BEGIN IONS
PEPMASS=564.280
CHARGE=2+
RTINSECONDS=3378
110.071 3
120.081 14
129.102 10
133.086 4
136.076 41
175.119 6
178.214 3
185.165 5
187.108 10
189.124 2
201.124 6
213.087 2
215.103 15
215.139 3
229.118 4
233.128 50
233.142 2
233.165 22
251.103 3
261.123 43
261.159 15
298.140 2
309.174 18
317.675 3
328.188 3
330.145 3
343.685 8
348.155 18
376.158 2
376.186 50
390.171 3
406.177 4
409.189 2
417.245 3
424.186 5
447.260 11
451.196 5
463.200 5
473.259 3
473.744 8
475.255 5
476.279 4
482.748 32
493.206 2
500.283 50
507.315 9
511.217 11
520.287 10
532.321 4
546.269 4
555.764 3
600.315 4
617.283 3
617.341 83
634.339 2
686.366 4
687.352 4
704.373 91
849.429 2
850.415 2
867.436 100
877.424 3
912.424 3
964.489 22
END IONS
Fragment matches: 175.119 -> y1 +R, 520.287 -> y4 +PTF, 617.341 -> y5 +P, 309.174 -> y5^2+, 704.373 -> y6 +S, 867.436 -> y7 +Y, 964.489 -> y8 +P, 482.748 -> y8^2+, 261.123 -> b2 +YP, 424.186 -> b3 +Y, 511.217 -> b4 +S, 600.315 -> y5-NH3, 686.366 -> y6-H2O, 687.352 -> y6-NH3, 343.685 -> y6-H2O^2+, 849.429 -> y7-H2O, 850.415 -> y7-NH3, 473.744 -> y8-H2O^2+, 406.177 -> b3-H2O, 493.206 -> b4-H2O, 233.128 -> a2, 555.764 -> prec-NH3^2+, 251.103 -> int(YS), 330.145 -> int(PYS-H2O), 348.155 -> int(PYS), 120.081 -> imm F, 136.076 -> imm Y
Candidate peptides: {"YPYSPPTFR": "high, 99%"}
Molecular formula: C55H74N12O14
Theoretical neutral mass: 1126.5447 Da
Share of listed intensity explained: 67%
Bonds covered: 6 of 8
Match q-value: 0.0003
Taxon: Homo sapiens

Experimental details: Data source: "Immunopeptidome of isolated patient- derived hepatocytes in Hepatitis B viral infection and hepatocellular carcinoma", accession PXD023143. organism=Homo sapiens. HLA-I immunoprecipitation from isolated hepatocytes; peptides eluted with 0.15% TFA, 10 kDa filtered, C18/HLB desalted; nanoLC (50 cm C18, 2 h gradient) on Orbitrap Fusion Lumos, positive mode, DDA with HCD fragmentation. Recorded for this sample: extract: HLA-I bound peptides (immunoprecipitation). No protease was added before measurement. Instrument: Orbitrap Fusion Lumos; fragmentation: HCD.